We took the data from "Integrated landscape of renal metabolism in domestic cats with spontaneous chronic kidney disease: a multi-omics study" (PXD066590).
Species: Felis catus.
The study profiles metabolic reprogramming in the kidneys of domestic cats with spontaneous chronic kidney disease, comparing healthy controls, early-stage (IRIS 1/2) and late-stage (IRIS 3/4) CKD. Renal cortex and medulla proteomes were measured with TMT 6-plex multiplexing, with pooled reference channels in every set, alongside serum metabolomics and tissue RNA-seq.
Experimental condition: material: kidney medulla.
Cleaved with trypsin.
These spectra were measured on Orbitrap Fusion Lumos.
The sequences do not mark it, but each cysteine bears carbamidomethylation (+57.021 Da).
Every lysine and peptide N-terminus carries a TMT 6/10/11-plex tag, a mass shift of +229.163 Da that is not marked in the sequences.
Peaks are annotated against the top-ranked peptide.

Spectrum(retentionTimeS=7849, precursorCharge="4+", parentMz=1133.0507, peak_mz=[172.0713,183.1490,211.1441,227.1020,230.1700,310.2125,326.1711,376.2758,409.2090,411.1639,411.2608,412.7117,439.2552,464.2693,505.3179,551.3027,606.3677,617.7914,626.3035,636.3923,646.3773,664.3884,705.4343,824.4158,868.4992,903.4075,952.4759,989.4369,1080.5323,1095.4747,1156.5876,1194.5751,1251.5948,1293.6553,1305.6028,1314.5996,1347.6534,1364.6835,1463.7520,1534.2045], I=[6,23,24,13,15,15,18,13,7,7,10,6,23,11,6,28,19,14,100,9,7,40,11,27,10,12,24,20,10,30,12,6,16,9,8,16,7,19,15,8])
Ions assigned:
376.28,y1+
505.32,y2+
606.37,y3+
705.43,y4+
868.50,y5+
1156.59,y7+
1293.66,y8+
903.41,y12++
989.44,y14++
1095.47,y16++
1314.60,y20++
464.27,b2+
551.30,b3+
664.39,b4+
824.42,b5+
952.48,b6+
1080.53,b7+
1194.58,b8+
1251.59,b9+
1364.68,b10+
1463.75,b11+
1305.60,y20-H2O++
646.38,b4-H2O+
1347.65,b10-NH3+
636.39,a4+
172.07,int(NG)
183.15,int(PI-CO)
211.14,int(PI)
227.10,int(EP)
310.21,int(LVP)
326.17,int(VEP)
439.26,int(PIVE)
230.17,intact tag
Likeliest peptide: YASICQQNGLVPIVEPEVLPDGDHDMEHCQYVTEK, 99%
Modified residues: only the fixed ones | Elemental formula: C191[13C]8H308N48[15N]2O64S3 | Calculated monoisotopic mass: 4528.1755 Da | Matched intensity: 77% | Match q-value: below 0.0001 | Precursor neutral mass: 4528.174 Da